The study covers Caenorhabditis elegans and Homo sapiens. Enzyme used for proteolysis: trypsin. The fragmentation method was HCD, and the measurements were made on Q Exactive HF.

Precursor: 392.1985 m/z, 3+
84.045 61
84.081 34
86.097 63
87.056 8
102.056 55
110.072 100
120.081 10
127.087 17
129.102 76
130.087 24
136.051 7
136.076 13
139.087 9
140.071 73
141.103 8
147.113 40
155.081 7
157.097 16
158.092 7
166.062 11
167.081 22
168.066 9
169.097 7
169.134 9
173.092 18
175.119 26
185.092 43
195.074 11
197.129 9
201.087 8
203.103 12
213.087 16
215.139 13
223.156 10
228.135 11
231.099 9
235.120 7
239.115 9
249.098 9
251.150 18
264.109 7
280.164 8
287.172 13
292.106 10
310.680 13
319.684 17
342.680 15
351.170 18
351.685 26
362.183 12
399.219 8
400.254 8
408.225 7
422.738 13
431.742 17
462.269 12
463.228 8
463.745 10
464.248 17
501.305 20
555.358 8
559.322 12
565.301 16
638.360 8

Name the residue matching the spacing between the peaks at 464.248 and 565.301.
Subtraction gives 101.053, which matches the residue mass of threonine (T) (101.048).

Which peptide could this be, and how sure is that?
1) ETELHTLGM[+15.9949]K: very high, 99%

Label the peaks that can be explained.
84.05 [E-18 immonium], 84.08 [K-17 immonium], 86.10 [L/I immonium], 102.06 [a1], 110.07 [H immonium], 129.10 [y1-18], 130.09 [y1-17], 147.11 [y1], 203.10 [a2], 213.09 [b2-18], 231.10 [b2], 287.17 [y3-64], 319.68 [y6-64^2], 342.68 [y6-18^2], 351.17 [y3], 351.69 [y6^2], 399.22 [y7-18^2], 400.25 [y4-64], 408.23 [y7^2], 463.75 [y8-18^2], 464.25 [y4], 501.31 [y5-64], 565.30 [y5], 638.36 [y6-64]

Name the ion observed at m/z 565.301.
m/z 565.301 is due to y5, that is, the last 5 residues (TLGMK), charge 1+.

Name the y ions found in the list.
y1, y3, y4, y5, y6 and y7.